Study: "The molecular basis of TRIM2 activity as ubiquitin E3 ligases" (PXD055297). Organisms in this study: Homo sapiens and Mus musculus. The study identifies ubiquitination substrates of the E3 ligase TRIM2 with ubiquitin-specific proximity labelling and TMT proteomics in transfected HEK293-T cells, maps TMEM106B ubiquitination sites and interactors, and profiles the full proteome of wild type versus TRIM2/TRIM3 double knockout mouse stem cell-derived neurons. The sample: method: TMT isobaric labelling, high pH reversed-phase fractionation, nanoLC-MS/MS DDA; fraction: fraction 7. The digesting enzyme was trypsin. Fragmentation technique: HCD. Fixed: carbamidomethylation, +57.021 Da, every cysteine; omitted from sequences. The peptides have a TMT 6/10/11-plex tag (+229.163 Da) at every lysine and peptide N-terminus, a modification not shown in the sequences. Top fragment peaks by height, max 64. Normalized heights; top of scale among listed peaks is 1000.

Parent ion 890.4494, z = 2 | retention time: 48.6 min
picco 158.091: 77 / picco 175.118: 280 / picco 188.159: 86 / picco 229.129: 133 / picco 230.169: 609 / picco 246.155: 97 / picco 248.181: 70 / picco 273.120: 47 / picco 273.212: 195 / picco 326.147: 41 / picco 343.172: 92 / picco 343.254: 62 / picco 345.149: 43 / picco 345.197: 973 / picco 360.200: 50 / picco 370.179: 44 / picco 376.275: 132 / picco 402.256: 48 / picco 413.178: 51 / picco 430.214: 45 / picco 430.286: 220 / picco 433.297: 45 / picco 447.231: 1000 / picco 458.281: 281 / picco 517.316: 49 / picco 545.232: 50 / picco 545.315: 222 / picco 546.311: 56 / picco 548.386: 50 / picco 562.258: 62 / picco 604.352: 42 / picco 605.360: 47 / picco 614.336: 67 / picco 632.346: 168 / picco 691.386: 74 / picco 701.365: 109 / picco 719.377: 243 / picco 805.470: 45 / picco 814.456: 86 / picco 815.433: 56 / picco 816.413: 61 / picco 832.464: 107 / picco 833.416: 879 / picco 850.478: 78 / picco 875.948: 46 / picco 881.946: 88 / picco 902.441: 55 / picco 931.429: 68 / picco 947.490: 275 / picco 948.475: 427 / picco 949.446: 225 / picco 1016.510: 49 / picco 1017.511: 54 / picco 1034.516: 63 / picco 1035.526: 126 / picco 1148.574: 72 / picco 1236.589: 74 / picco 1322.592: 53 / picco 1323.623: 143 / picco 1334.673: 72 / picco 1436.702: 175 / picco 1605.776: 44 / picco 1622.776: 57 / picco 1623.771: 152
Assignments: 175.118 -> y1, 246.155 -> y2, 360.200 -> y3, 447.231 -> y4, 562.258 -> y5, 833.416 -> y8, 345.197 -> b1, 458.281 -> b2, 545.315 -> b3, 632.346 -> b4, 719.377 -> b5, 832.464 -> b6, 947.490 -> b7, 1034.516 -> b8, 1605.776 -> b14, 158.091 -> y1-NH3, 229.129 -> y2-NH3, 343.172 -> y3-NH3, 545.232 -> y5-NH3, 614.336 -> b4-H2O, 701.365 -> b5-H2O, 814.456 -> b6-H2O, 1016.510 -> b8-H2O, 430.286 -> a2, 517.316 -> a3, 604.352 -> a4, 691.386 -> a5, 881.946 -> p-NH3++, 273.120 -> SNA internal, 230.169 -> whole tag, 1017.511 -> b8-H2O isotope
Leading candidate: DISSSLN[Deamidated]SLADSNAR
Estimated probability: 99%
Molecular formula: C69[13C]4H123N20[15N]O30
Monoisotopic mass: 1778.8849 Da
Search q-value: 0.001
Measured neutral mass: 1778.884 Da
Residues the ladder does not order: L9-A10